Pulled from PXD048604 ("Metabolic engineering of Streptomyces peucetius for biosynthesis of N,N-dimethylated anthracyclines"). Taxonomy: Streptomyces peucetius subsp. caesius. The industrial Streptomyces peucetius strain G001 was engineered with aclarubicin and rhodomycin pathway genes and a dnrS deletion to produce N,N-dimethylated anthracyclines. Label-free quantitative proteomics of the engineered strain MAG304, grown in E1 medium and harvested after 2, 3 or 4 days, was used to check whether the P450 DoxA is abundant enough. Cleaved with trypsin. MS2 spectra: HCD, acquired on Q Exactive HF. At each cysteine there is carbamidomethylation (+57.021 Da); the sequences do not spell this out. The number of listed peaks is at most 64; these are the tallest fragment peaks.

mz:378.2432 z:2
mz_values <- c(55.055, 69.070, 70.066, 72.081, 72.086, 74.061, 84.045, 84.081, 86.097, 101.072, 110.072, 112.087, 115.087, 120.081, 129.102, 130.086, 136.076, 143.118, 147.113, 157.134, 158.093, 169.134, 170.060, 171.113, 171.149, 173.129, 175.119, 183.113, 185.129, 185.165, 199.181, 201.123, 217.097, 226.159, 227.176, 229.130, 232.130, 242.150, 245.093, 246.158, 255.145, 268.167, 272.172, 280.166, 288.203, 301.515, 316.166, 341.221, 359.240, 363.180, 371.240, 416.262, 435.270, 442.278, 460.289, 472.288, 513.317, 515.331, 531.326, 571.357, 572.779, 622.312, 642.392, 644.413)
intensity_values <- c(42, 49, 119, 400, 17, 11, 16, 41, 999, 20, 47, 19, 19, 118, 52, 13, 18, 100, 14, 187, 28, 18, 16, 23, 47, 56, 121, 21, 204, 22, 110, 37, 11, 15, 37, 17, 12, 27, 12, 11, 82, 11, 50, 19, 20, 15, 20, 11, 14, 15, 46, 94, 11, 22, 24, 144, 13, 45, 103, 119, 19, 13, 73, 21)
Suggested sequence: IAVTVPR
Certainty: 99%
Modified residues: none
Formula: C34H62N10O9
Error: +2.3 ppm
Explained intensity: 68%
Bond coverage: 6 of 6
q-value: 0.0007
From protein: Class I SAM-dependent methyltransferase (OGH68_10225, A0ABY6I7K7)
Position in protein: 119-125
Organism: Streptomyces peucetius
Observed mass: 754.472 Da
Residues whose order the peaks leave open: none
Annotation: immonium P = 70.066, immonium V = 72.081, immonium T = 74.061, immonium L/I = 86.097, immonium R-NH3 = 112.087, internal-AV-CO = 143.118, a2 = 157.134, y1-NH3 = 158.093, internal-AV = 171.113, internal-VT-CO = 173.129, y1 = 175.119, internal-VT-H2O = 183.113, b2 = 185.129, internal-VT = 201.123, y2-NH3 = 255.145, y2 = 272.172, y3 = 371.240, y4 = 472.288, y5 = 571.357, y6 = 642.392